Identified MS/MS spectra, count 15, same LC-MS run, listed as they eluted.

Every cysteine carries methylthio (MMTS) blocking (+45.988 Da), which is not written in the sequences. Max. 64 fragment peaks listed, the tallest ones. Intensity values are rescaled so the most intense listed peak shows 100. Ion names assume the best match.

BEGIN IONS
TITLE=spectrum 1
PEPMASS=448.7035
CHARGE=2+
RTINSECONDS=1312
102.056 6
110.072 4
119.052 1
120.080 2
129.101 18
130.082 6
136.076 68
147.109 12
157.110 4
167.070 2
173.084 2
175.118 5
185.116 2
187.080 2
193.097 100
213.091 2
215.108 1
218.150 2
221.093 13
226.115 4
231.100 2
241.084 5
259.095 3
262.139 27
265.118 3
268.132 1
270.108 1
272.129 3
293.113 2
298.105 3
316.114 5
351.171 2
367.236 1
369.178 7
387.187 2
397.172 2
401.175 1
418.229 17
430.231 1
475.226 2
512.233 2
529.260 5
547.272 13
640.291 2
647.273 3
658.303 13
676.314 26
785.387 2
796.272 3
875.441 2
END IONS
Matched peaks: y2 +DK = 262.139; y4 +GV = 418.229; y5 +E = 547.272; y6 +E = 676.314; b2 +GY = 221.093; y1-H2O = 129.101; y5-H2O = 529.260; y6-H2O = 658.303; a2 = 193.097; int(YE-CO) = 265.118; int(YE) = 293.113; int(EEG-H2O) = 298.105; int(EEG) = 316.114; imm E = 102.056; imm Y = 136.076
Candidate: GYEEGVDK (fairly high)
Calculated monoisotopic mass: 895.3923 Da; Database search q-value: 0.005; Measured neutral mass: 895.392 Da

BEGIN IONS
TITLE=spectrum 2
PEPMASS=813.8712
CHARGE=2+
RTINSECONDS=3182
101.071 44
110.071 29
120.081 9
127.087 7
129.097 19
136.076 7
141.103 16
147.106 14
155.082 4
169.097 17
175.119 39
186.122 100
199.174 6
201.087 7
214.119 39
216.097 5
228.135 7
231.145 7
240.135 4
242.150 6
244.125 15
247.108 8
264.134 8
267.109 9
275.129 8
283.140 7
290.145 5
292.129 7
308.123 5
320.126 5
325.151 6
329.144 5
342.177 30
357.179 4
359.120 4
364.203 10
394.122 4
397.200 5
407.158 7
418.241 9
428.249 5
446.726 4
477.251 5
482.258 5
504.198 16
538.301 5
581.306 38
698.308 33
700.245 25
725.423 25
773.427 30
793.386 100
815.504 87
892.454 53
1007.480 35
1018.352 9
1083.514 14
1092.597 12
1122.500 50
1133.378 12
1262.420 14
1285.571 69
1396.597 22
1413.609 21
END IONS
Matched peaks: y1 +R = 175.119; y2 +D = 290.145; y3 +K = 418.241; y4 +Y = 581.306; y6 +PD = 793.386; y6++ = 397.200; y7 +V = 892.454; y7++ = 446.726; y8 +D = 1007.480; y9 +D = 1122.500; y10 +Y = 1285.571; b2 +NV = 214.119; b3 +Q = 342.177; y11-NH3 = 1396.597; y11-H2O++ = 698.308; b3-NH3 = 325.151; a2 = 186.122; int(VQ) = 228.135; int(QY-CO) = 264.134; int(QY) = 292.129; int(YDD) = 394.122; int(QYD) = 407.158; imm Q = 101.071; imm Y = 136.076
Candidate: NVQYDDVPDYKDR (high)
Calculated monoisotopic mass: 1625.7322 Da; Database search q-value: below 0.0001; Protein's organism: Gallus gallus; Measured neutral mass: 1625.728 Da

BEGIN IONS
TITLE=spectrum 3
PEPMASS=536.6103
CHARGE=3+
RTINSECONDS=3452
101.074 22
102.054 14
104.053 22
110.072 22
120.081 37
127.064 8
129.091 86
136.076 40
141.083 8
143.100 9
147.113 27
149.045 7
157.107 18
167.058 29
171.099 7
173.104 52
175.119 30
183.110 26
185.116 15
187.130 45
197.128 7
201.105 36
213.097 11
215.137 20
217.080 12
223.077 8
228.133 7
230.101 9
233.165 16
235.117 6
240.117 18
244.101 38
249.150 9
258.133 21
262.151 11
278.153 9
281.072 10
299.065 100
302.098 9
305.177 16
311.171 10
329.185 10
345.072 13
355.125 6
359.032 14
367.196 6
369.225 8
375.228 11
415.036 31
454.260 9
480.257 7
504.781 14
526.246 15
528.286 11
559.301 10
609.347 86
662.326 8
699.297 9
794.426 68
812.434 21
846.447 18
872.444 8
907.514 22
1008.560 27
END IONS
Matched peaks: y1 +R = 175.119; y2 +S = 262.151; y5 +PHL = 609.347; y5++ = 305.177; y7 +GQ = 794.426; y8 +L = 907.514; y8++ = 454.260; y9 +T = 1008.560; y9++ = 504.781; y1-H2O = 157.107; b4-H2O = 355.125; int(AGV) = 228.133; int(GDE) = 302.098; imm E = 102.054; imm H = 110.072
Candidate: AGDEAGVTLGQPHLSR (fairly high)
Calculated monoisotopic mass: 1606.8063 Da; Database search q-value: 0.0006; Protein's organism: Gallus gallus; Measured neutral mass: 1606.809 Da

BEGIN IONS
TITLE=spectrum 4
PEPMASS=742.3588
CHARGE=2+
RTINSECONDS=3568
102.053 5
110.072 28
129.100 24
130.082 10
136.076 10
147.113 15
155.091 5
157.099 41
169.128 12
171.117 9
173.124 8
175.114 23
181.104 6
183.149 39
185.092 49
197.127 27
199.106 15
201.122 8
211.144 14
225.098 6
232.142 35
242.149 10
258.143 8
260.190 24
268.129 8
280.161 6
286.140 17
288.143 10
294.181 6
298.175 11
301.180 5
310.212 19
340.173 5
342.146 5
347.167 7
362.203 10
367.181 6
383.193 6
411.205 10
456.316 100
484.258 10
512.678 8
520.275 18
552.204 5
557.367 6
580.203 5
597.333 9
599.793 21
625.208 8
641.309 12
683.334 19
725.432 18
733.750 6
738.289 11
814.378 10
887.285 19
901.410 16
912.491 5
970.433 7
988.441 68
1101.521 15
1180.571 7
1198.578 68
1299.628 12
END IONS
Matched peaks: y1 +K = 147.113; y3 +SQ = 362.203; y5 +GT = 520.275; y6 +Y = 683.334; y7 +M = 814.378; y8 +S = 901.410; y9 +S = 988.441; y10 +I = 1101.521; y11 +P = 1198.578; y11++ = 599.793; y12 +T = 1299.628; b2 +SP = 185.092; b3 +T = 286.140; b4 +P = 383.193; y9-H2O = 970.433; y11-H2O = 1180.571; y12-H2O++ = 641.309; b3-H2O = 268.129; a2 = 157.099; a3 = 258.143; int(PI-CO) = 183.149; int(IS) = 201.122; int(PI) = 211.144; int(PIS) = 298.175; imm Y = 136.076
Candidate: SPTPISSMYGTSQK (high)
Calculated monoisotopic mass: 1482.7024 Da; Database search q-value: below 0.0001; Measured neutral mass: 1482.703 Da

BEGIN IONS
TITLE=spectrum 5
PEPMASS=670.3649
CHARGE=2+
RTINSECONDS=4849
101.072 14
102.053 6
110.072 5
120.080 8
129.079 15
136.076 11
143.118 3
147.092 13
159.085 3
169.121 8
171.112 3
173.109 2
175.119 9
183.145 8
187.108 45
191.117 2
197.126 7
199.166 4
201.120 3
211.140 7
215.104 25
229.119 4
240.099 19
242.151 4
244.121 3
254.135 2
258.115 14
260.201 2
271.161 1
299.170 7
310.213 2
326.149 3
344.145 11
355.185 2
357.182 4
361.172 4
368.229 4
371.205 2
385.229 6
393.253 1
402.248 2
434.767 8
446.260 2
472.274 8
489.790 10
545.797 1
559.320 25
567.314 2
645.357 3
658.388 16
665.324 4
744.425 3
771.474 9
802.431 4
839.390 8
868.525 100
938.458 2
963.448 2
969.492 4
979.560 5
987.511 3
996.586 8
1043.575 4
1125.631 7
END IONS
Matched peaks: y1 +R = 175.119; y5 = 559.320; y6 +V = 658.388; y7 +L = 771.474; y8 +P = 868.525; y8++ = 434.767; y9 +Q = 996.586; y10 +E = 1125.631; b2 +DV = 215.104; b3 +E = 344.145; y3-NH3 = 368.229; y9-NH3 = 979.560; y9-H2O++ = 489.790; a2 = 187.108; int(VE) = 229.119; int(PLV) = 310.213; imm Q = 101.072
Candidate: DVEQPLVSSPLR (high)
Calculated monoisotopic mass: 1338.7143 Da; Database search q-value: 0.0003; Protein's organism: Gallus gallus; Measured neutral mass: 1338.715 Da

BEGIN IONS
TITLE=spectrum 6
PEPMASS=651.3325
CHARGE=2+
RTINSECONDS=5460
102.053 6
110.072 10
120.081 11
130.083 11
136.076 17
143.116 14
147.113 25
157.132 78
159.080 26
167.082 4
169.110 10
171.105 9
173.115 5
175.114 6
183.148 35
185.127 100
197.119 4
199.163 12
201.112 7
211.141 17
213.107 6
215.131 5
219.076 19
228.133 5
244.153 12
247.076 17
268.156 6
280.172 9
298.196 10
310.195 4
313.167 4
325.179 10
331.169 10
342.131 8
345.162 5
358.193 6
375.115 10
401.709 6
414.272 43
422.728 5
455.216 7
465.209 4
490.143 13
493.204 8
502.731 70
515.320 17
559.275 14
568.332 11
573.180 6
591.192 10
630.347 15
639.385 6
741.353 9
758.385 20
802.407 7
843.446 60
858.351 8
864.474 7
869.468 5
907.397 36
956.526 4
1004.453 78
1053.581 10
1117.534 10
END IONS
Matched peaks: y1 +K = 147.113; y4 +PAV = 414.272; y5 +T = 515.320; y6 +D = 630.347; y8 +CQ = 907.397; y9 +P = 1004.453; y9++ = 502.731; y10 +L = 1117.534; y10++ = 559.275; b2 +AI = 185.127; a2 = 157.132; int(PCQ) = 375.115; int(PCQD) = 490.143; int(PCQDT) = 591.192
Candidate: AILPCQDTPAVK (high)
Calculated monoisotopic mass: 1300.6519 Da; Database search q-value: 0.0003; Measured neutral mass: 1300.650 Da

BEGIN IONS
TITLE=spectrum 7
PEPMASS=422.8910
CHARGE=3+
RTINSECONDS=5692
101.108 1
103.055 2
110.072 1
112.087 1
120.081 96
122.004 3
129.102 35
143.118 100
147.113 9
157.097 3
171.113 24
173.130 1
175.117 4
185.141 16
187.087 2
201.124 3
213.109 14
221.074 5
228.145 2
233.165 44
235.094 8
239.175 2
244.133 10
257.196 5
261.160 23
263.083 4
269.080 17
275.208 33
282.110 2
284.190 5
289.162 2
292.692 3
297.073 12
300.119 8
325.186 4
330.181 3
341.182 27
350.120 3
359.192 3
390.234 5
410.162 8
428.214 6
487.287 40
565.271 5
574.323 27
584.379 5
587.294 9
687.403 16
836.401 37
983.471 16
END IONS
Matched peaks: y1 +K = 147.113; y2 +K = 275.208; y3 +D = 390.234; y4 +P = 487.287; y5 +S = 574.323; y6 +L = 687.403; y7 +C = 836.401; y8 +F = 983.471; b2 +AV = 171.113; y1-H2O = 129.102; y2-H2O = 257.196; a2 = 143.118; int(LS-CO) = 173.130; int(LS) = 201.124; int(IF-CO) = 233.165; int(IF) = 261.160; int(FC-CO) = 269.080; int(SPD-H2O) = 282.110; int(FC) = 297.073; int(SPD) = 300.119; int(PDK) = 341.182; int(CLS) = 350.120; int(SPDK) = 428.214; imm K = 101.108; imm F = 120.081
Candidate: AVIFCLSPDKK (high)
Calculated monoisotopic mass: 1265.6512 Da; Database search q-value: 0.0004; Protein's organism: Gallus gallus; Measured neutral mass: 1265.651 Da

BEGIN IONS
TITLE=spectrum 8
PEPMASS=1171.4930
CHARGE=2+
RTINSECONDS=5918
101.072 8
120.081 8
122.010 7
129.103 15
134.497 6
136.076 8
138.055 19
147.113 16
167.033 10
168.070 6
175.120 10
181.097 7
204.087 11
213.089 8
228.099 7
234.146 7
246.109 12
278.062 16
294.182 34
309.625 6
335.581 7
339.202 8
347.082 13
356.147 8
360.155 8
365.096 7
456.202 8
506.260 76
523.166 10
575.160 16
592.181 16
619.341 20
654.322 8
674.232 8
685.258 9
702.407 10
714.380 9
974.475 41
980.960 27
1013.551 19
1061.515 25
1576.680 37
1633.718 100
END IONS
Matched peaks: y1 +K = 147.113; y2 +F = 294.182; y4 +PD = 506.260; y5 +L = 619.341; y8 +PEE = 974.475; y9 +S = 1061.515; y14 = 1576.680; y15 +G = 1633.718; b3 +SGT = 246.109; b5 +CQ = 523.166; y1-H2O = 129.103; b3-H2O = 228.099; b6-H2O = 592.181; int(PD) = 213.089; int(CQ) = 278.062; int(CQS-H2O) = 347.082; int(PEE) = 356.147; int(PDF) = 360.155; int(CQS) = 365.096; imm Q = 101.072; imm F = 120.081
Candidate: SGTCQSVGPSTDDSPEELPDFK (fairly high)
Calculated monoisotopic mass: 2340.9726 Da; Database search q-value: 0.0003; Protein's organism: Gallus gallus; Measured neutral mass: 2340.971 Da

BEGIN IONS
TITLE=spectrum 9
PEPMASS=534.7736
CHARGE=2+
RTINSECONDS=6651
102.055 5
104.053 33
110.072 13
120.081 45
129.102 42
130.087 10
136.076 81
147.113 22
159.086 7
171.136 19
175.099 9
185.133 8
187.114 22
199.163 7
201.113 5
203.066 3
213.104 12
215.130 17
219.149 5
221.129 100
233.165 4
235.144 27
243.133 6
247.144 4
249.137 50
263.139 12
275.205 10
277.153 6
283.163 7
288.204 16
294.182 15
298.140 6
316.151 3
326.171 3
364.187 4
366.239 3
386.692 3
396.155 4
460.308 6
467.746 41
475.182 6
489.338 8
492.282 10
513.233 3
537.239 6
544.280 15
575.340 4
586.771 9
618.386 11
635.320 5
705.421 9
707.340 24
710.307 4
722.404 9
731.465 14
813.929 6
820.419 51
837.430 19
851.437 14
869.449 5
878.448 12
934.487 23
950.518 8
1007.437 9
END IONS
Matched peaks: y1 +K = 147.113; y2 +F = 294.182; y4 +SY = 544.280; y5 +Y = 707.340; y6 +L = 820.419; y1-H2O = 129.102; y1-NH3 = 130.087; y2-NH3 = 277.153; a2 = 221.129; int(LYS) = 364.187; imm F = 120.081; imm Y = 136.076
Candidate: TFLYSYFK (high)
Calculated monoisotopic mass: 1067.5328 Da; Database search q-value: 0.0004; Measured neutral mass: 1067.533 Da

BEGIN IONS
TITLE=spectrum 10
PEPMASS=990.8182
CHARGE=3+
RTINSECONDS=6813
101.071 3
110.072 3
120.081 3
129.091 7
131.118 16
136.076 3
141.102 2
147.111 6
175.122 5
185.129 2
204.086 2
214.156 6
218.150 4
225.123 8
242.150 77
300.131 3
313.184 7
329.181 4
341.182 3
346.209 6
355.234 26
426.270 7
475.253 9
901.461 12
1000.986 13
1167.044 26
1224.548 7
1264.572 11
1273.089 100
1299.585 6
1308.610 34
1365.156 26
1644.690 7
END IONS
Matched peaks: y1 +K = 147.111; y2 +A = 218.150; y3 +Q = 346.209; y4 +E = 475.253; y8 = 901.461; y18++ = 1000.986; y22++ = 1167.044; y23++ +D = 1224.548; y24++ +P = 1273.089; y25++ +A = 1308.610; y26++ +I = 1365.156; b2 +IQ = 242.150; b3 +I = 355.234; b4 +A = 426.270; y3-NH3 = 329.181; y24-NH3++ = 1264.572; y25-H2O++ = 1299.585; b2-NH3 = 225.123; a2 = 214.156; int(IA) = 185.129; int(QIA) = 313.184; imm Q = 101.071
Candidate: IQIAPDSGGMPERPCVLTGTPESIEQAK (fairly high)
Calculated monoisotopic mass: 2969.4297 Da; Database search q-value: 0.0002; Protein's organism: Gallus gallus; Measured neutral mass: 2969.433 Da

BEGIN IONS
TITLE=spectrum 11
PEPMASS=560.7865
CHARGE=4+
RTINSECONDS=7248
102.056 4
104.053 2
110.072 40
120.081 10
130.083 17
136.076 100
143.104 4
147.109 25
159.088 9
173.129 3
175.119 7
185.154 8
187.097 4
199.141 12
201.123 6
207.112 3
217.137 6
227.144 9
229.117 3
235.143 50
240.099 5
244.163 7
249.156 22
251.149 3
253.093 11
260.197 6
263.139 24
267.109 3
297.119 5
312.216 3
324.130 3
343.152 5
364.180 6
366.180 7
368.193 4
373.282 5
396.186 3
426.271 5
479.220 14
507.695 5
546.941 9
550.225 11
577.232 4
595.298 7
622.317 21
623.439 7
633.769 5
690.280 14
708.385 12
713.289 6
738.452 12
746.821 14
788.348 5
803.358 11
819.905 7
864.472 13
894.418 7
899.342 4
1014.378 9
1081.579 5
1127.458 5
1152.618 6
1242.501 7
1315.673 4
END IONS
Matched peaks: y2 +LK = 260.197; y3 +L = 373.282; y5++ +HL = 312.216; y6 +D = 738.452; y7++ +I = 426.271; y9 +DD = 1081.579; y10 +A = 1152.618; y11 +Y = 1315.673; y14++ +HDA = 819.905; y14+++ = 546.941; y16+++ +PE = 622.317; b2 +VY = 263.139; a2 = 235.143; int(DI-CO) = 201.123; int(DI) = 229.117; int(HL) = 251.149; int(HD) = 253.093; int(EH) = 267.109; int(HDA) = 324.130; int(PEHDA) = 550.225; int(PEHDAY) = 713.289; imm E = 102.056; imm H = 110.072; imm Y = 136.076
Candidate: VYIPEHDAYADDIDHLLLK (high)
Calculated monoisotopic mass: 2239.1161 Da; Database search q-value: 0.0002; Protein's organism: Gallus gallus; Measured neutral mass: 2239.117 Da

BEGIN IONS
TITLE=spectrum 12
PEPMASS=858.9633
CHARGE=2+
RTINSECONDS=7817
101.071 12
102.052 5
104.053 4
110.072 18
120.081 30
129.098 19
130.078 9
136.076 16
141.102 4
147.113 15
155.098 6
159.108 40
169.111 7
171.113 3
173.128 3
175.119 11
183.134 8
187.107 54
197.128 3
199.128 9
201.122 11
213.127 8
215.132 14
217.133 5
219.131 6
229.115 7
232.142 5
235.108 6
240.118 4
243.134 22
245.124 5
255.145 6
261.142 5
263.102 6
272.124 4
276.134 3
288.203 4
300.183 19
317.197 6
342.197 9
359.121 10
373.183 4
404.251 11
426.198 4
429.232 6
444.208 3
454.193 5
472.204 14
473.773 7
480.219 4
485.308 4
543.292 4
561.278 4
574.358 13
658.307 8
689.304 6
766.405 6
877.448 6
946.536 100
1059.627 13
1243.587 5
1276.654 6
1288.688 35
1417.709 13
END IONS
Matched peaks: y1 +K = 147.113; y4 +SGL = 404.251; y6 +GL = 574.358; y9 +PFQ = 946.536; y9++ = 473.773; y10 +I = 1059.627; y13 +GGD = 1288.688; b2 +SV = 187.107; b4 +LE = 429.232; b7 +GGD = 658.307; int(GL) = 171.113; int(LS-CO) = 173.128; int(LS) = 201.122; int(LE) = 243.134; int(FQ) = 276.134; int(EGGD) = 359.121; int(PFQGL) = 543.292; imm Q = 101.071; imm F = 120.081
Candidate: SVLEGGDIPFQGLSGLK (high)
Calculated monoisotopic mass: 1715.9094 Da; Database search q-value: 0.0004; Protein's organism: Gallus gallus; Measured neutral mass: 1715.912 Da

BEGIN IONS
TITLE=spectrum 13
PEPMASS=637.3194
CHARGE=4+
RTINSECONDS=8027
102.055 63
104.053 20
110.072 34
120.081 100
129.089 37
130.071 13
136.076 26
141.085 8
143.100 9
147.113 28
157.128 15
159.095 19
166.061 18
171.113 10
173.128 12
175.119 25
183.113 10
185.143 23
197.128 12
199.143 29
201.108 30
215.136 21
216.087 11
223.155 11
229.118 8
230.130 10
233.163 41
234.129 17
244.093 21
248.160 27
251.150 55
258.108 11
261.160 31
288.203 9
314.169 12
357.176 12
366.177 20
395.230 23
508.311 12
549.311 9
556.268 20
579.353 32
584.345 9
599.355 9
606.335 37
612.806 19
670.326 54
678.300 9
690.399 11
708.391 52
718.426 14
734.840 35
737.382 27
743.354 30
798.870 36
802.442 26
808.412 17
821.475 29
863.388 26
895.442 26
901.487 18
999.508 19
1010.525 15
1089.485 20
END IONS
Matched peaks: y1 +K = 147.113; y2 +T = 248.160; y3 +F = 395.230; y4 +L = 508.311; y5 +A = 579.353; y6 +E = 708.391; y7 +L = 821.475; b2 +LH = 251.150; b3 +D = 366.177; b9++ = 556.268; b10++ +L = 612.806; b11++ +D = 670.326; b12++ +E = 734.840; b13++ +Q = 798.870; b14++ +E = 863.388; a2 = 223.155; int(LD) = 229.118; int(FL-CO) = 233.163; int(EQ) = 258.108; int(FL) = 261.160; int(LEA) = 314.169; imm E = 102.055; imm H = 110.072; imm F = 120.081
Candidate: LHDVNNDRFLDEQELEALFTK (high)
Calculated monoisotopic mass: 2545.2449 Da; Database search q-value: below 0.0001; Measured neutral mass: 2545.248 Da

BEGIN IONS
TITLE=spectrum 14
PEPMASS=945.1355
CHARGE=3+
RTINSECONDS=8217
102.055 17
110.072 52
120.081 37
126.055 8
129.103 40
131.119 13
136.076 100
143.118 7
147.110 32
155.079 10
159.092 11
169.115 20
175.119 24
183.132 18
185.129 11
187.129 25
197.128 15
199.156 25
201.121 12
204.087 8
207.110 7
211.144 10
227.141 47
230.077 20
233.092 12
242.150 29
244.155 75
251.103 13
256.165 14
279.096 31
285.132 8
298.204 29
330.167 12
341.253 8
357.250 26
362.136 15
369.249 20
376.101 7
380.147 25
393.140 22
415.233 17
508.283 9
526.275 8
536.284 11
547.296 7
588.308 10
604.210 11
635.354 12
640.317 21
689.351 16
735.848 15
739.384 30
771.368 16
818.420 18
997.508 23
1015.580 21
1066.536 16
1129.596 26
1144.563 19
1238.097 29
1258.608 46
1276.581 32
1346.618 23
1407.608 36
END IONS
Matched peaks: y1 +K = 147.110; y3 +LP = 357.250; y9 = 1015.580; y9++ = 508.283; y10 +N = 1129.596; b2 +IQ = 242.150; b4 +FH = 526.275; b5 +N = 640.317; b6 +V = 739.384; b9++ +KPE = 547.296; b12++ +CLD = 735.848; b13++ +A = 771.368; y1-H2O = 129.103; y2-NH3 = 227.141; int(PEC) = 376.101; int(PECLD) = 604.210; imm E = 102.055; imm H = 110.072; imm F = 120.081; imm Y = 136.076
Candidate: IQFHNVKPECLDAYNSLTEEVLPK (fairly high)
Calculated monoisotopic mass: 2832.3826 Da; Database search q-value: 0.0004; Protein's organism: Gallus gallus; Measured neutral mass: 2832.385 Da

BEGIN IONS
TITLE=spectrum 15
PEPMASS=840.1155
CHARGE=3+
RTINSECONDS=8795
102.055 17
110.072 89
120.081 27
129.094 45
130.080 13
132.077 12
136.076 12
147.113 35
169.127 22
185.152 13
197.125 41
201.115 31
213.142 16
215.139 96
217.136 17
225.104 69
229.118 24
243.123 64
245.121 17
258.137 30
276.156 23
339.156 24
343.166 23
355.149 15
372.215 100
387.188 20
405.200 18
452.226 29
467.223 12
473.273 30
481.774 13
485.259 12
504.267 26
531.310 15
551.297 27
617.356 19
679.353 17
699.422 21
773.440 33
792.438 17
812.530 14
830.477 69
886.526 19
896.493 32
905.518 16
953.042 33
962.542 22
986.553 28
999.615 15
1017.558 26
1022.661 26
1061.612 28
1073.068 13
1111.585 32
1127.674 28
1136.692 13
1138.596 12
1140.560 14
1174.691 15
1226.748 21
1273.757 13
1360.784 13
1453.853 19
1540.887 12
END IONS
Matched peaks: y1 +K = 147.113; y4 +TPQ = 473.273; y7 +LLL = 812.530; y9 +PL = 1022.661; y10 +N = 1136.692; y11 +H = 1273.757; y12 +S = 1360.784; y16++ = 896.493; y17++ +L = 953.042; y18++ +E = 1017.558; y20++ +NQ = 1138.596; y19-NH3++ = 1073.068; b4-H2O = 467.223; a1 = 102.055; a2 = 215.139; imm H = 110.072
Candidate: EINQELMNSVSHNPLLLLTPQK (high)
Calculated monoisotopic mass: 2517.3261 Da; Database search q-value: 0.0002; Protein's organism: Gallus gallus; Measured neutral mass: 2517.325 Da

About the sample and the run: Sample from Gallus gallus. Enzyme used for proteolysis: trypsin. MS used: Q Exactive.